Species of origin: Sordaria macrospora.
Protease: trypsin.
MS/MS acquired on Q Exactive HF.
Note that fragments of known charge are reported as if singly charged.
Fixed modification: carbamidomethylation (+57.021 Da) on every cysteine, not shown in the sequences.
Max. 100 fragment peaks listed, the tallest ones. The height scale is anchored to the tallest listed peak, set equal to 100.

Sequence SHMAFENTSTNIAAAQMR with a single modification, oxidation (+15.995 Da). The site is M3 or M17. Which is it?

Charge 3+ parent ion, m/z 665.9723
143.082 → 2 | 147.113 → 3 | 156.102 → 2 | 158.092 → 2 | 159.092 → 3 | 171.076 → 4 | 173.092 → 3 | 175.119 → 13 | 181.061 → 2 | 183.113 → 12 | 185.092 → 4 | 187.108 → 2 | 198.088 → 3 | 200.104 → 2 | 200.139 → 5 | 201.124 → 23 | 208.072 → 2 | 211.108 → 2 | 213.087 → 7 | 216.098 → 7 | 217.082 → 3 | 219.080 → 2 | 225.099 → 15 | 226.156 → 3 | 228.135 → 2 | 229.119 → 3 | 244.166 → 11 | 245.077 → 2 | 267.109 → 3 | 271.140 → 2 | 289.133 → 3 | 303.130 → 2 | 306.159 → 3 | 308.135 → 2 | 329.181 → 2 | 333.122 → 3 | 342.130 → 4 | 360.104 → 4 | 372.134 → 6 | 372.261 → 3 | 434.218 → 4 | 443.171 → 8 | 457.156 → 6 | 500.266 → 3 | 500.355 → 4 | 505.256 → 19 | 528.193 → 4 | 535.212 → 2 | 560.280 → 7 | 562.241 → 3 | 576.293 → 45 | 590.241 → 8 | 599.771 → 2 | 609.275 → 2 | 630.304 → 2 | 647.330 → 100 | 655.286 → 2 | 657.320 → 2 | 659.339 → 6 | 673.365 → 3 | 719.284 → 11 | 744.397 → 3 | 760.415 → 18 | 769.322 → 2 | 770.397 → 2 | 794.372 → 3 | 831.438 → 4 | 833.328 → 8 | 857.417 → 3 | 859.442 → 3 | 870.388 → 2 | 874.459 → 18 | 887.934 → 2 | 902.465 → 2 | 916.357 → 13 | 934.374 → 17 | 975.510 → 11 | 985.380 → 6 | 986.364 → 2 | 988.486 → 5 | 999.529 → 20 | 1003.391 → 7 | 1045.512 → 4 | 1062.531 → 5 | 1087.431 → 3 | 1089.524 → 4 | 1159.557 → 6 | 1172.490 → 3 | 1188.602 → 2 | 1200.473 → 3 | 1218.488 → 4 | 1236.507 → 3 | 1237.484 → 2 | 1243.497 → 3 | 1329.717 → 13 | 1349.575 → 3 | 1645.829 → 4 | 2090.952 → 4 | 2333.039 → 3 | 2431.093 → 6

y4+ at 505.256, y5+ at 576.293 and y6+ at 647.330: consistent with M3, not with M17. The answer is M3, corresponding to SHM[Oxidation]AFENTSTNIAAAQMR.

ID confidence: confident
Peak identities: 175.119 (y1+); 306.159 (y2+); 434.218 (y3+); 505.256 (y4+); 576.293 (y5+); 647.330 (y6+); 760.415 (y7+); 874.459 (y8+); 975.510 (y9+); 1062.531 (y10+); 225.099 (b2+); 372.134 (b3+); 443.171 (b4+); 590.241 (b5+); 719.284 (b6+); 833.328 (b7+); 934.374 (b8+); 1236.507 (b11+); 1349.575 (b12+); 158.092 (y1-NH3+); 289.133 (y2-NH3+); 630.304 (y6-NH3+); 1045.512 (y10-NH3+); 308.135 (b3-CH4SO+); 213.087 (b4-H2O++); 655.286 (b6-CH4SO+); 769.322 (b7-CH4SO+); 916.357 (b8-H2O+); 1003.391 (b9-H2O+); 1218.488 (b11-H2O+); 143.082 (int(AA)); 198.088 (int(NT-H2O)); 200.104 (int(AQ)); 200.139 (int(NI-CO)); 216.098 (int(NT)); 219.080 (int(M[Oxidation]A)); 228.135 (int(NI)); 271.140 (int(AAQ)); 303.130 (int(NTS)); 329.181 (int(TNI))